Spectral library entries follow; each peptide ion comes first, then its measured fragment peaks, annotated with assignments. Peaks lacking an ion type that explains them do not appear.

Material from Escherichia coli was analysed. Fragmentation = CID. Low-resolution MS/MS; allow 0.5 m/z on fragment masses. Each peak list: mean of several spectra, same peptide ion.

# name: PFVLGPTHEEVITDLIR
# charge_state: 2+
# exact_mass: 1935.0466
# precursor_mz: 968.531
344.00   17 = b3; 401.50   32 = y3; 429.40   9 = a4; 486.10   6 = a5; 514.20   7 = b5; 617.40   19 = y5; 618.40   6 = y5 isotope; 712.10   33 = y12^2+;
730.40   31 = y6; 740.60   31 = y13^2+; 788.00   26 = y14-18^2+; 797.10   100 = y14^2+; 846.70   66 = y15^2+; 849.50   8 = b8; 881.50   9 = b16^2+; 920.20   17 = y16^2+;
940.60   12 = y8-18; 958.50   7 = y8; 1087.70   43 = y9; 1088.50   19 = y9 isotope; 1206.50   10 = b11; 1224.50   35 = y10; 1225.60   19 = y10 isotope; 1319.50   8 = b12;
1325.60   13 = y11; 1422.80   86 = y12; 1461.90   8 = y13-18; 1479.70   91 = y13; 1480.70   62 = y13 isotope; 1535.80   28 = b14; 1592.80   18 = y14; 1593.80   17 = y14 isotope;
1762.10   12 = b16; 1762.90   8 = b16 isotope
Reliability: 99%

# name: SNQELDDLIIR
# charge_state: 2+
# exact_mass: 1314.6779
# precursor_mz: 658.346
288.20   40 = y2; 401.30   38 = y3; 402.30   13 = y3 isotope; 459.30   30 = b4; 514.50   12 = y4; 557.80   52 = y9^2+; 572.30   31 = b5; 629.40   25 = y5;
630.30   9 = y5 isotope; 649.50   32 = precursor-18^2+; 744.40   100 = y6; 745.50   28 = y6 isotope; 802.40   10 = b7; 857.40   71 = y7; 858.50   23 = y7 isotope; 897.30   9 = b8-18;
986.60   63 = y8; 987.50   26 = y8 isotope; 1028.40   32 = b9; 1029.40   14 = b9 isotope; 1141.60   28 = b10; 1142.60   23 = b10 isotope
Reliability: 99%

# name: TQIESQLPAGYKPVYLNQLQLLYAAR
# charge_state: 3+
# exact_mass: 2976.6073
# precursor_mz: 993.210
480.20   13 = y4; 593.30   6 = y5; 706.40   7 = y6; 782.30   11 = b7-18; 800.30   16 = b7; 801.30   5 = b7 isotope; 831.30   4 = y14^2+; 834.40   12 = y7;
835.40   5 = y7 isotope; 895.20   9 = b16^2+ or y15^2+; 947.40   11 = y8; 948.40   6 = y8 isotope; 1072.70   7 = b19^2+; 1075.50   4 = y9; 1089.70   100 = y19^2+; 1146.00   11 = y20^2+;
1189.50   12 = y10; 1190.60   6 = y10 isotope; 1210.10   7 = y21^2+; 1249.70   13 = b22^2+; 1253.80   15 = y22^2+; 1302.60   4 = y11; 1318.40   17 = y23^2+; 1331.30   6 = b23^2+;
1374.90   27 = y24^2+; 1402.30   6 = b25^2+; 1661.80   4 = y14
Reliability: 99%

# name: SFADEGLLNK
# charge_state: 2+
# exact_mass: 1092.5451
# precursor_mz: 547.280
207.20   35 = a2; 235.00   21 = b2; 244.10   3 = y2-17; 261.10   11 = y2; 306.10   7 = b3; 374.30   13 = y3; 375.20   2 = y3 isotope; 487.40   3 = y4;
527.20   2 = y5-17; 538.40   8 = precursor-18^2+; 589.10   3 = b6-18; 673.30   15 = y6; 674.40   4 = y6 isotope; 720.00   16 = b7; 788.30   29 = y7; 789.30   8 = y7 isotope;
833.20   10 = b8; 834.20   3 = b8 isotope; 841.40   2 = y8-18; 859.30   100 = y8; 860.40   31 = y8 isotope; 930.30   3 = b9-17
Reliability: 99%